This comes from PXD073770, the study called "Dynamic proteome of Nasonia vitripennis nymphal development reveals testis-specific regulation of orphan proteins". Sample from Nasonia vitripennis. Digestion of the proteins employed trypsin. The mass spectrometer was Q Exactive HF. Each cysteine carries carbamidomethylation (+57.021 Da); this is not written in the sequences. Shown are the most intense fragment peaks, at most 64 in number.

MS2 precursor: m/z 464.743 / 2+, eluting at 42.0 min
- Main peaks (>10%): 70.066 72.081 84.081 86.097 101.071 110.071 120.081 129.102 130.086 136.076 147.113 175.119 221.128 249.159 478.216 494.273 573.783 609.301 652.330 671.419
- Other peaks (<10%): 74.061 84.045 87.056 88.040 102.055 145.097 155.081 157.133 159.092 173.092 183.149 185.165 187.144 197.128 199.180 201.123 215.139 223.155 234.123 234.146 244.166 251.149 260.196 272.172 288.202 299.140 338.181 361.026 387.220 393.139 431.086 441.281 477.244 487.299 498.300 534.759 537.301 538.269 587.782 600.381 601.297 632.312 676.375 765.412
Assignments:
y1+ +K	147.113
y2+ +L	260.196
y4+ +YN	537.301
y5+ +D	652.330
y6+ +I	765.412
y1-H2O+	129.102
y1-NH3+	130.086
a2+	249.159
DYN internal	393.139
immonium K-NH3	84.081
immonium L/I	86.097
immonium N	87.056
immonium D	88.040
immonium Y	136.076
Call: YIDYNLK (confidence 0.99)
Monoisotopic mass: 927.4702 Da; Bond coverage: 5 of 6; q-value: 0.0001; From protein: Apolipophorins (100120378, A0A7M7G5E8); Species: Nasonia vitripennis